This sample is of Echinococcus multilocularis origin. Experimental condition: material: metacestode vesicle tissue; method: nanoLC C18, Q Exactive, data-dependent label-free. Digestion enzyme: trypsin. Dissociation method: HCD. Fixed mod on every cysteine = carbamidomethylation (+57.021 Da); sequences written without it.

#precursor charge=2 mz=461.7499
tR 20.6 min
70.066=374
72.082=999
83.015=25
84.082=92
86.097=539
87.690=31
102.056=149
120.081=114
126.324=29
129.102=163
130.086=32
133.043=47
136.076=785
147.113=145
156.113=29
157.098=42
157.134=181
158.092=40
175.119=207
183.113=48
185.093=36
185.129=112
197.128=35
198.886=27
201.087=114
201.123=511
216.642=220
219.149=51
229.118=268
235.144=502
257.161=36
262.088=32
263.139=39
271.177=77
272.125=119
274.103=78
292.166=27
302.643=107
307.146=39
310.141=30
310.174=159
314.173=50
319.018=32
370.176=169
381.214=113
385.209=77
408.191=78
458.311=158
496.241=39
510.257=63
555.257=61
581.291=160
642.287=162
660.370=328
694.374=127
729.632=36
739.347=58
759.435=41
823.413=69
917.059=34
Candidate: VEIAEAYK
Assignment confidence: 0.99
Could also be: none
PTMs: none | Precursor mass error: +4.9 ppm | Bond coverage: 7 of 7 | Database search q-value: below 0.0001 | Protein: Annexin (EmuJ_000041200, A0A087VWP5) | Position in protein: 58-65 | Protein's organism: Echinococcus multilocularis | Precursor neutral mass: 921.485 Da | Residues whose order the peaks leave open: none
Interpreted peaks:
72.082 → immonium V
84.082 → immonium K-NH3
86.097 → immonium L/I
102.056 → immonium E
129.102 → y1-H2O
130.086 → y1-NH3
136.076 → immonium Y
147.113 → y1
201.087 → internal AE
201.123 → a2
229.118 → b2
272.125 → internal AEA
292.166 → y2-H2O
310.174 → y2
314.173 → internal EIA
381.214 → y3
385.209 → internal IAEA
510.257 → y4
581.291 → y5
694.374 → y6
823.413 → y7
Apparently also in the isolation window: LAPSFTCK (2+), giving b2 185.129, y2 307.146, y3 408.191, y4 555.257, y5 642.287, y6 739.347